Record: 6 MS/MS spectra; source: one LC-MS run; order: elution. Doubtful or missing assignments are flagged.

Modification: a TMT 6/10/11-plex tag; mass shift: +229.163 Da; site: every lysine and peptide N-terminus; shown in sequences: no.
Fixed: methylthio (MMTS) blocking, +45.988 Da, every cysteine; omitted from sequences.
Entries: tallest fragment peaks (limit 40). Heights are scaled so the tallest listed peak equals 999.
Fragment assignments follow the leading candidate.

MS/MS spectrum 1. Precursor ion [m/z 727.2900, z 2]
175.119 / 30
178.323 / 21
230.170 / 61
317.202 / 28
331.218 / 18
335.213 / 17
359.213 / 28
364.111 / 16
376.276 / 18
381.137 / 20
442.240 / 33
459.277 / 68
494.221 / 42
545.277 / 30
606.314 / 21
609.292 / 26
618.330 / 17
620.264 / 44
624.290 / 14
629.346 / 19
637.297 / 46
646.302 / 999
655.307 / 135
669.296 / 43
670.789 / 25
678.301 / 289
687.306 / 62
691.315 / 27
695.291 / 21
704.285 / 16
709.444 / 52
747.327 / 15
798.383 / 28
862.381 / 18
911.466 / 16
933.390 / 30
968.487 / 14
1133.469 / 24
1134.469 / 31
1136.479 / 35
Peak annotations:
  175.12 y1+
  381.14 y3+
  494.22 y4+
  359.21 b1+
  545.28 b3+
  364.11 y3-NH3+
  862.38 b6-H3PO4+
  331.22 a1+
  678.30 p-H3PO4++
  695.29 p-CH4SO++
  230.17 tag ion
ID: EGETM[+15.9949]S[+79.9663]LGCR - toss-up; else EGET[+79.9663]M[+15.9949]SLGCR - long shot
Same sequence; the site is what is uncertain.

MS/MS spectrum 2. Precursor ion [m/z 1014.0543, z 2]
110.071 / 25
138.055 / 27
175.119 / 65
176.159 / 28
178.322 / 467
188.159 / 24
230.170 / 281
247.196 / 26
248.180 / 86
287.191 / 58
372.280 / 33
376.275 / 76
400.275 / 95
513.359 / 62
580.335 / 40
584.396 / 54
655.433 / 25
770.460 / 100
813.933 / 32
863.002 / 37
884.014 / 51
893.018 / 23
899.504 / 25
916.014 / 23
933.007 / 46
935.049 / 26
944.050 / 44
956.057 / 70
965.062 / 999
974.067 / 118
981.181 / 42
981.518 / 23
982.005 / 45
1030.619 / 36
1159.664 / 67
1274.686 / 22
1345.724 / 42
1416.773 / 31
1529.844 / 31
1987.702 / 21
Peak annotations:
  175.12 y1+
  287.19 b1+
  400.28 b2+
  513.36 b3+
  584.40 b4+
  655.43 b5+
  770.46 b6+
  899.50 b7+
  1030.62 y8-H3PO4+
  1159.66 y9-H3PO4+
  580.34 y9-H3PO4++
  1274.69 y10-H3PO4+
  1345.72 y11-H3PO4+
  1416.77 y12-H3PO4+
  1529.84 y13-H3PO4+
  372.28 a2+
  965.06 p-H3PO4++
  230.17 tag ion
ID: GILAADES[+79.9663]TGSIAKR - toss-up; else GILAADESTGS[+79.9663]IAKR - long shot; else GILAADEST[+79.9663]GSIAKR - long shot
Same sequence; the site is what is uncertain.

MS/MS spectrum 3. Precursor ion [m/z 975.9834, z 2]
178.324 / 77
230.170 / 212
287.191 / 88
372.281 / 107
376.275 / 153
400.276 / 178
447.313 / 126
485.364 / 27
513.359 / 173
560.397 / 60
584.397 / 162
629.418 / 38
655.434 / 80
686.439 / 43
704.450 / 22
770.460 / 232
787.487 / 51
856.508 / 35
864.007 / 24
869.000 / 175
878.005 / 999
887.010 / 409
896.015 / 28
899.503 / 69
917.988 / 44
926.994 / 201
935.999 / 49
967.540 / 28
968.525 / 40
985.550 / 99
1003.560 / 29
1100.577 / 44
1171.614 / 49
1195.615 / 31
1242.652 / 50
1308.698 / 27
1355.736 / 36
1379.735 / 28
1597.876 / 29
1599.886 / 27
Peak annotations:
  376.28 y1+
  447.31 y2+
  560.40 y3+
  287.19 b1+
  400.28 b2+
  513.36 b3+
  584.40 b4+
  655.43 b5+
  770.46 b6+
  899.50 b7+
  629.42 y4-H3PO4+
  686.44 y5-H3PO4+
  787.49 y6-H3PO4+
  968.53 b8-H3PO4+
  372.28 a2+
  485.36 a3+
  926.99 p-H3PO4++
  230.17 tag ion
ID: GILAADES[+79.9663]TGS[+79.9663]IAK - likely; else GILAADES[+79.9663]T[+79.9663]GSIAK - long shot
Same sequence; the site is what is uncertain.

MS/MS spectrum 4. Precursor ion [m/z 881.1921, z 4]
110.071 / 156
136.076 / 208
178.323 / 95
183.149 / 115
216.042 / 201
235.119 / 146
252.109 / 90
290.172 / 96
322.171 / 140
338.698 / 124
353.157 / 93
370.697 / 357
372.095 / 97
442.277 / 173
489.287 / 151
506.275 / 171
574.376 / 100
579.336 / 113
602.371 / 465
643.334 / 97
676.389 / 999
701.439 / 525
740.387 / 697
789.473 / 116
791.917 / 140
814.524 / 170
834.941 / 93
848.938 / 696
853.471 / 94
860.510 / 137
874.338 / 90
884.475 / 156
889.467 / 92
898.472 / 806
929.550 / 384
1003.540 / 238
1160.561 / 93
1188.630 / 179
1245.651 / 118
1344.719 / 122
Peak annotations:
  506.28 y4+
  643.33 y5+
  322.17 y5++
  740.39 y6+
  370.70 y6++
  853.47 y7+
  489.29 b3+
  602.37 b4+
  701.44 b5+
  814.52 b6+
  929.55 b7+
  1188.63 b10+
  1245.65 b11+
  1344.72 b12+
  791.92 b14++
  848.94 b15++
  898.47 b16++
  1003.54 b18++
  442.28 y4-CH4SO+
  579.34 y5-CH4SO+
  290.17 y5-CH4SO++
  676.39 y6-CH4SO+
  338.70 y6-CH4SO++
  789.47 y7-CH4SO+
  860.51 y8-CH4SO+
  889.47 b16-H2O++
  574.38 a4+
  235.12 internal PH
  252.11 internal HN
  353.16 internal THN
  110.07 immonium H
  136.08 immonium Y
  216.04 immonium Y(ph)
ID: TTGIVLDSGDGVTHNVPIY[+79.9663]EGYALPHAIM[+15.9949]R - toss-up; else TTGIVLDSGDGVTHNVPIYEGY[+79.9663]ALPHAIM[+15.9949]R - long shot
Same sequence; the site is what is uncertain.

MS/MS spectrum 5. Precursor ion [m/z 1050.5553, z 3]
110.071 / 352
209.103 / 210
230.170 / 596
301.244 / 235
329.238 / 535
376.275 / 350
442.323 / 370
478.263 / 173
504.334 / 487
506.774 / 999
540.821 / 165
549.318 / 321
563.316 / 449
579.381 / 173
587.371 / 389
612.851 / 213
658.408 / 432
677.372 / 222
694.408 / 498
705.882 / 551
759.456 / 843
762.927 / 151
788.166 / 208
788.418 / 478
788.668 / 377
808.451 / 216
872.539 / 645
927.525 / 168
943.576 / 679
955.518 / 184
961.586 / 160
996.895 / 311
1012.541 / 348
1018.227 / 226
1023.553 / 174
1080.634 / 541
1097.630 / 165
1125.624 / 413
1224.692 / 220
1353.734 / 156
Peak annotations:
  376.28 y1+
  504.33 y2+
  329.24 b1+
  442.32 b2+
  579.38 b3+
  694.41 b4+
  808.45 b5+
  955.52 b6+
  478.26 b6++
  1012.54 b7+
  506.77 b7++
  1125.62 b8+
  563.32 b8++
  1224.69 b9+
  612.85 b9++
  1353.73 b10+
  677.37 b10++
  705.88 b11++
  587.37 y3-H3PO4+
  658.41 y4-H3PO4+
  759.46 y5-H3PO4+
  872.54 y6-H3PO4+
  943.58 y7-H3PO4+
  1080.63 y8-H3PO4+
  540.82 y8-H3PO4++
  301.24 a1+
  927.53 a6+
  1097.63 a8+
  209.10 internal HA
  110.07 immonium H
  230.17 tag ion
ID: VIHDNFGIVEGLM[+15.9949]TTVHAITAT[+79.9663]QK - near certain
Modifications: oxidation on M13 and phosphorylation on T22 | Intensity explained: 83% | Stretches of unproven order: L12-T22

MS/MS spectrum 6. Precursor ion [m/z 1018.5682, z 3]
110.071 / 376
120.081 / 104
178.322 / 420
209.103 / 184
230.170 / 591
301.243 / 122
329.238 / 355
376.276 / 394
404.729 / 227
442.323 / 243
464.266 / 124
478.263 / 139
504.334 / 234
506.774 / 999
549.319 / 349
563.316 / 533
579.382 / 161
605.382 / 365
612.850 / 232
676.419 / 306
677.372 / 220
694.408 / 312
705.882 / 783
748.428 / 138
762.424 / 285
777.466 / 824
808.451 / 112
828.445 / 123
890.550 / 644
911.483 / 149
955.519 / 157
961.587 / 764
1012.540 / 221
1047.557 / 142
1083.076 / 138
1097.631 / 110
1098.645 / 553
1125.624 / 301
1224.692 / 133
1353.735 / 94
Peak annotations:
  376.28 y1+
  504.33 y2+
  605.38 y3+
  676.42 y4+
  777.47 y5+
  890.55 y6+
  961.59 y7+
  1098.65 y8+
  329.24 b1+
  442.32 b2+
  579.38 b3+
  694.41 b4+
  808.45 b5+
  404.73 b5++
  955.52 b6+
  478.26 b6++
  1012.54 b7+
  506.77 b7++
  1125.62 b8+
  563.32 b8++
  1224.69 b9+
  612.85 b9++
  1353.74 b10+
  677.37 b10++
  705.88 b11++
  762.42 b12++
  301.24 a1+
  1097.63 a8+
  209.10 internal HA
  110.07 immonium H
  120.08 immonium F
  230.17 tag ion
ID: VIHDNFGIVEGLMTTVHAITATQK - near certain
Modifications: only the fixed ones | Intensity explained: 88% | Stretches of unproven order: M13-V16

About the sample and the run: The sample analysed here came from Mus musculus. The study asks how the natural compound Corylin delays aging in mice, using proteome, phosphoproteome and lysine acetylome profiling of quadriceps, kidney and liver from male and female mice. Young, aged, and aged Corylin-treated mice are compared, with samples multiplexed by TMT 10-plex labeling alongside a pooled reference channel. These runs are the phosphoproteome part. The sample: strain: C57BL/6J; material: quadriceps muscle; extract: TiO2 phosphopeptide enrichment (acetyl-lysine flow-through); sex: male; mixed groups: young, aged, aged + Corylin, pooled reference. The proteins had been digested by trypsin. Instrument of acquisition: Orbitrap Fusion Lumos.